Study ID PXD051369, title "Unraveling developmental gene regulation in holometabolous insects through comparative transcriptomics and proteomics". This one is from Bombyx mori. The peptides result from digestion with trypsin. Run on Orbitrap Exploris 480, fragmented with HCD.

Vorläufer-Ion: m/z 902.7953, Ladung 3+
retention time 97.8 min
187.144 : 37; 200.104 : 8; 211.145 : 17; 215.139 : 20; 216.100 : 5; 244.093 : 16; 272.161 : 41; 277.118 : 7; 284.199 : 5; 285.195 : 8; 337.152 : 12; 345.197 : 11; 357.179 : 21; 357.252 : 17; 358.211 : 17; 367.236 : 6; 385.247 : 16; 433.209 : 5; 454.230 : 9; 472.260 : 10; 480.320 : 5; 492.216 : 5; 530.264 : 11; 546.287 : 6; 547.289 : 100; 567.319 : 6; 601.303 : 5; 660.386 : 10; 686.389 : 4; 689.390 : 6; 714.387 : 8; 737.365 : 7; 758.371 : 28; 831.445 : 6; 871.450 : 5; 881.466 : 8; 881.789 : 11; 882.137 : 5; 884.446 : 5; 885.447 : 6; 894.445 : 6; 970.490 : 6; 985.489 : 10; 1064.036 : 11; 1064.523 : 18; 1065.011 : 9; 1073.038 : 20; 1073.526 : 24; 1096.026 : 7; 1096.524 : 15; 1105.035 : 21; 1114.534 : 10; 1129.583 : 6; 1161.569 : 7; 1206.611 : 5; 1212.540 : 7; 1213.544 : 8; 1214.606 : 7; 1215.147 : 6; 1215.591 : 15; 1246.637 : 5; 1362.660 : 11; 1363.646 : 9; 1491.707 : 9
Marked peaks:
187.144: a2
215.139: b2
272.161: b3
284.199: int. LGI
345.197: y5^2
357.252: a4
367.236: b4-H2O
385.247: b4
480.320: b5-H2O
689.390: y5
881.466: parent-CH4SO^3
1073.038: y18-CH4SO^2
1096.026: y18-H2O^2
1096.524: y18-NH3^2
1105.035: y18^2
1161.569: y19^2
1246.637: y21^2
Sequences that fit:
1. TLGILPEIGFQM(ox)RDEVSDNRFPR (confidence 0.60)
Probable co-eluting peptide: AAGLEFTENLPDIEER, charge 2, m/z 902.44; its peaks: b3 200.104, y3 433.209, y4 546.287, y6 758.371, y7 871.450, y10 1215.591, y11 1362.660, y12 1491.707